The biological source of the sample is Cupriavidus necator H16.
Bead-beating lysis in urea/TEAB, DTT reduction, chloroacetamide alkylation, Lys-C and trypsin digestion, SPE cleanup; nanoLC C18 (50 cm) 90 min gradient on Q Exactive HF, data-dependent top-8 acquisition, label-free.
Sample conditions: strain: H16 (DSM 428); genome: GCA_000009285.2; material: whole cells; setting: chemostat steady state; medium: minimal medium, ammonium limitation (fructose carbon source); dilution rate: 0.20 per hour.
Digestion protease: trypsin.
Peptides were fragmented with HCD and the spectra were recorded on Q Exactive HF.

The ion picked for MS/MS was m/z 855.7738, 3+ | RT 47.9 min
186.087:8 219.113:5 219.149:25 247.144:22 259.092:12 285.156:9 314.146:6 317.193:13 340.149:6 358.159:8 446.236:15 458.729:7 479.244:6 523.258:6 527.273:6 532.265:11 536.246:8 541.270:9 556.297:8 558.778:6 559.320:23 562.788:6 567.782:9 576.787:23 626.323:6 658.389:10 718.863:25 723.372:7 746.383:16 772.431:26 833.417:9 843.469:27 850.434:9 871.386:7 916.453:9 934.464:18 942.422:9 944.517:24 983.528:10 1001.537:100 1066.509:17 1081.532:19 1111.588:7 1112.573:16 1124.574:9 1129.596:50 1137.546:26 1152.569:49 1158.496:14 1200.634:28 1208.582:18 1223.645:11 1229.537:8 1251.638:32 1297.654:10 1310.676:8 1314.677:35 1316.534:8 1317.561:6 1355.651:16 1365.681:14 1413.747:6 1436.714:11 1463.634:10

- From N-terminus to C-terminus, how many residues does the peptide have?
  A total of 24 residues.

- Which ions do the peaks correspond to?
  317.193 → y(3) +AAR
446.236 → y(4) +E
559.320 → y(5) +L
658.389 → y(6) +V
772.431 → y(7) +N
843.469 → y(8) +A
944.517 → y(9) +T
1001.537 → y(10) +G
1129.596 → y(11) +Q
1200.634 → y(12) +A
1314.677 → y(13) +N
1413.747 → y(14) +V
536.246 → b(4)
746.383 → b(6) +PL
833.417 → b(7) +S
934.464 → b(8) +T
1081.532 → b(9) +F
541.270 → b(9)²⁺
1152.569 → b(10) +A
576.787 → b(10)²⁺
1251.638 → b(11) +V
626.323 → b(11)²⁺
1365.681 → b(12) +N
1436.714 → b(13) +A
718.863 → b(13)²⁺
983.528 → y(10)-H2O
1111.588 → y(11)-H2O
1112.573 → y(11)-NH3
556.297 → y(11)-H2O²⁺
1297.654 → y(13)-NH3
916.453 → b(8)-H2O
458.729 → b(8)-H2O²⁺
532.265 → b(9)-H2O²⁺
567.782 → b(10)-H2O²⁺
1124.574 → a(10)
1223.645 → a(11)
186.087 → internal NA
219.113 → internal FA
285.156 → internal AVN
314.146 → internal NAQ

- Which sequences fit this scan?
  SYREPLSTFAVNAQGTANVLEAAR (99%)
Likely also present: FVFSASEAYM[Oxidation]IEDGK, charge 2, m/z 855.39; its peaks: b(2) 247.144, y(7) 871.386, y(8) 942.422, y(10) 1158.496, y(11) 1229.537, y(13) 1463.634